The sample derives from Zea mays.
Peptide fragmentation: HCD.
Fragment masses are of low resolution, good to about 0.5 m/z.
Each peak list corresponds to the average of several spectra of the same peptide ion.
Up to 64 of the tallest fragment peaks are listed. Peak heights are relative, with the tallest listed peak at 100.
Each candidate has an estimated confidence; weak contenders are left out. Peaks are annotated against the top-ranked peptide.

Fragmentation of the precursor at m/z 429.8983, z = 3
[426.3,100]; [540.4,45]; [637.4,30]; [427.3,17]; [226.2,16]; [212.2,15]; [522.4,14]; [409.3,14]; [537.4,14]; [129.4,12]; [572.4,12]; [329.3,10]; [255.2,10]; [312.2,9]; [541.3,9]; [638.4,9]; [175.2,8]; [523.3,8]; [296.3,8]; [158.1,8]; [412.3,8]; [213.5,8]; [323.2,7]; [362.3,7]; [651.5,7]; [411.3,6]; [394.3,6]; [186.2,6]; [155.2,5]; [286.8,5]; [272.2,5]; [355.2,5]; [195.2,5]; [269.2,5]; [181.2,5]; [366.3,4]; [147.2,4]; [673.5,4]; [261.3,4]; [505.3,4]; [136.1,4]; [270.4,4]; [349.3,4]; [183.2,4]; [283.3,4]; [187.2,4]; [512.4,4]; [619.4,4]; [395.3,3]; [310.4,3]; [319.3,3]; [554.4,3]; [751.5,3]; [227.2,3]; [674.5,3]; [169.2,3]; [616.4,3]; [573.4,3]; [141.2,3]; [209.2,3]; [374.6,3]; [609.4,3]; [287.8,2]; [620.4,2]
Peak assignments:
- 175.2: y1
- 272.2: y2
- 329.3: y3
- 426.3: y4
- 554.4: y5
- 651.5: y6
- 186.2: b2
- 283.3: b3
- 411.3: b4
- 540.4: b5
- 637.4: b6
- 319.3: b6^2+
- 312.2: y3-NH3
- 409.3: y4-NH3
- 537.4: y5-NH3
- 169.2: b2-NH3
- 394.3: b4-NH3
- 522.4: b5-H2O
- 619.4: b6-H2O
- 255.2: y2-NH3 or a3
- 427.3: y4 M+1
- 541.3: b5 M+1
- 638.4: b6 M+1
Proposed peptides:
#1 KGPQEPPQPGPR (prob. 0.99)
Formula: C56H90N18O17
Bonds covered: 10 of 11
Protein: Photosystem I reaction center subunit VI, chloroplastic (PSAH, O65101)
Location: 128-139
Taxon: Zea mays
Stretches of unproven order: K1-G2